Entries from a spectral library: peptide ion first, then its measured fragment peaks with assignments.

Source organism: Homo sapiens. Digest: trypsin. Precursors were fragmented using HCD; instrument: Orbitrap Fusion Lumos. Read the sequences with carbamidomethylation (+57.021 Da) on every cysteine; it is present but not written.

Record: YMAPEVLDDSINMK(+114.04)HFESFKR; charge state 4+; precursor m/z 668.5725
169.10, 10 = int AP
175.12, 14 = y1
178.22, 71
199.11, 12 = int PE-28
207.11, 21
219.11, 64
227.10, 55 = int PE
267.12, 100 = a2
295.11, 47 = b2
298.14, 15 = int APE
326.17, 33 = int PEV
366.15, 14 = b3
596.82, 10 = y8(2+)
662.33, 13 = y9(2+)
662.83, 14 = y9(2+) M+1
691.32, 10 = b6
719.36, 39 = y10(2+)
763.71, 14
769.38, 48 = y18(3+)
776.39, 11
793.06, 9 = y19(3+)
793.39, 17
803.41, 12
804.43, 11
804.91, 14
813.43, 20 = y6
819.42, 29 = y12(2+)
876.93, 35 = y13(2+)
886.44, 10
934.44, 69 = y14(2+)
935.94, 13
939.42, 11
950.48, 26 = y7
982.48, 12 = y15-17(2+)
990.98, 82 = y15(2+)
1040.52, 46 = y16(2+)
1097.04, 11
1105.04, 35 = y17(2+)
1154.07, 15
1437.71, 10 = y10
ID confidence: 0.99

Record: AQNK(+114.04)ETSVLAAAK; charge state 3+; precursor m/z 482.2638
126.49, 8
129.10, 23 = y1-18
141.10, 13
147.11, 15 = y1
147.16, 9
178.20, 9
178.22, 100
180.50, 9
181.47, 10
200.10, 13 = b2
214.12, 10 = int AAA
218.15, 10 = y2
231.14, 10
276.07, 12
360.22, 18 = y4
473.31, 28 = y5
477.27, 11
506.26, 11
522.32, 11
572.37, 16 = y6
659.41, 20 = y7
665.85, 11
760.45, 14 = y8
858.18, 12
ID confidence: 0.99